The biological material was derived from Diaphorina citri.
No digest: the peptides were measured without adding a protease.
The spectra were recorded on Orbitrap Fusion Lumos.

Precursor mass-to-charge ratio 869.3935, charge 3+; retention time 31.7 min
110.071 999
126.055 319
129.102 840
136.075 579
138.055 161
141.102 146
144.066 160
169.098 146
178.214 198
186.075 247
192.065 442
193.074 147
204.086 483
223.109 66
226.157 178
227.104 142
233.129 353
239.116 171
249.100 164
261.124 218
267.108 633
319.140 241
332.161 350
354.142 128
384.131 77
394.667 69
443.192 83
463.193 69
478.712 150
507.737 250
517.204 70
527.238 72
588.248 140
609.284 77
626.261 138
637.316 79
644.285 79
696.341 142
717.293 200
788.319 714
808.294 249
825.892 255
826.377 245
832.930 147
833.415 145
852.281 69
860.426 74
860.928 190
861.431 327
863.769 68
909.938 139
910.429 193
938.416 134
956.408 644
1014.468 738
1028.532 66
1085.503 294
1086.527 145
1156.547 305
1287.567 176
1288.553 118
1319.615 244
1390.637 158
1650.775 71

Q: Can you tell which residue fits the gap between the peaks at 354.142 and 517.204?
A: Subtraction gives 163.062, which matches the residue mass of tyrosine (Y) (163.063).

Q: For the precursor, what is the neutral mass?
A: M = (m/z − 1.00728) × 3 = 2605.159 Da.

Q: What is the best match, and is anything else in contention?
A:
1. HESYAEAPAPYAYAAPKYYGSHY, probability 0.99

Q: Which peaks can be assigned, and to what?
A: [(110.07, "H immonium"), (1014.47, "y(8)"), (788.32, "b(7)"), (956.41, "b(9)"), (267.11, "b(2)"), (136.08, "Y immonium"), (233.13, "int(PY-CO)"), (332.16, "int(APY)"), (1156.55, "y(10)"), (1085.50, "y(9)"), (825.89, "y(14)++"), (507.74, "y(8)++"), (1319.62, "y(11)"), (319.14, "y(2)"), (261.12, "int(PY)"), (717.29, "b(6)"), (226.16, "int(PK)"), (1287.57, "b(12)"), (239.12, "a(2)"), (249.10, "b(2)-H2O"), (1390.64, "y(12)"), (478.71, "b(9)++"), (141.10, "int(AP-CO)"), (169.10, "int(AP)"), (696.34, "int(PKYYGS)"), (588.25, "b(5)"), (909.94, "y(16)++"), (626.26, "y(5)"), (938.42, "b(9)-H2O"), (354.14, "b(3)"), (443.19, "b(8)++"), (644.29, "b(12)++"), (527.24, "b(10)++"), (1650.78, "y(14)"), (517.20, "b(4)"), (463.19, "y(4)"), (394.67, "b(7)++")]

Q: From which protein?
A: Pupal cuticle protein-like (LOC103514032, A0A1S4EH50), residues 400 to 422.

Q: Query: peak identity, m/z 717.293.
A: You are looking at b(6) at m/z 717.293, which corresponds to the first 6 residues (HESYAE), charge 1+.